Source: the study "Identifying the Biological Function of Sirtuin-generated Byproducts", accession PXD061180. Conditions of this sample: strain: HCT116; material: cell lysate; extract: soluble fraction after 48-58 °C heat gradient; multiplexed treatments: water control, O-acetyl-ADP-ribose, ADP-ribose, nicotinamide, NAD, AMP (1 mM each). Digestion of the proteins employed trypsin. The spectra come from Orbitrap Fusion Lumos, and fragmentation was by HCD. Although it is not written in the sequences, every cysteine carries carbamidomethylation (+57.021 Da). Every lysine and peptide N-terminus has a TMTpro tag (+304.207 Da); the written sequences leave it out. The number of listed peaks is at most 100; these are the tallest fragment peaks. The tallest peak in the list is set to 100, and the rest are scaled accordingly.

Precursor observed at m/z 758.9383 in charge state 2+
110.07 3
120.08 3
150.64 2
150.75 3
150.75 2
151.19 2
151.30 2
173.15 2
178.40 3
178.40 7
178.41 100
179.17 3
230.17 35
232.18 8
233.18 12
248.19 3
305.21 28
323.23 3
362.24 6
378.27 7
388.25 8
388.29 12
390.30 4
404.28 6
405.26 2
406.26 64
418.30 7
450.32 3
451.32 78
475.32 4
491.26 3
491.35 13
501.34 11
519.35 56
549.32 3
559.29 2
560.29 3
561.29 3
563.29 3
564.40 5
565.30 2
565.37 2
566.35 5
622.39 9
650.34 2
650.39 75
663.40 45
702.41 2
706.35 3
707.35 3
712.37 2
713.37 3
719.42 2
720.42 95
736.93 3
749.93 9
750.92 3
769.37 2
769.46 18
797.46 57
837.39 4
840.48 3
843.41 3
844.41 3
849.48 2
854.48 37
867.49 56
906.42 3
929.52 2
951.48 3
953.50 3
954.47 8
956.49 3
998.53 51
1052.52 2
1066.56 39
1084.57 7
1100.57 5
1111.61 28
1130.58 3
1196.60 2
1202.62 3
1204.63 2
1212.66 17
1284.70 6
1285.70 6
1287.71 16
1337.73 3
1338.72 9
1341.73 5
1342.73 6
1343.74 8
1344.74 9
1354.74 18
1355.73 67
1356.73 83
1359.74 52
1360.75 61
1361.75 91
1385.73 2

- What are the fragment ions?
  120.08 (imm. F); 305.21 (intact tag); 378.27 (a1); 406.26 (b1); 451.32 (y1); 491.26 (y6-17^2+); 491.35 (a2); 501.34 (b2-18); 519.35 (b2); 549.32 (y2-17); 566.35 (y2); 622.39 (a3); 650.39 (b3); 663.40 (y3); 702.41 (y4-18); 720.42 (y4); 749.93 (precursor-18^2+); 769.46 (a4); 797.46 (b4); 849.48 (y5-18); 854.48 (b5); 867.49 (y5); 998.53 (y6); 1066.56 (b7); 1111.61 (y7)

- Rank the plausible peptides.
  TIMFGPDK
Match probability: 99%

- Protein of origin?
  Calnexin (CANX, P27824), residues 186 to 193.

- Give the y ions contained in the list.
  y1, y2, y3, y4, y5, y6 and y7.

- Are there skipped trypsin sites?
  No missed cleavages.

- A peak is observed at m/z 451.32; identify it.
  The peak at m/z 451.32 is y1: the last residue (K), charge 1+.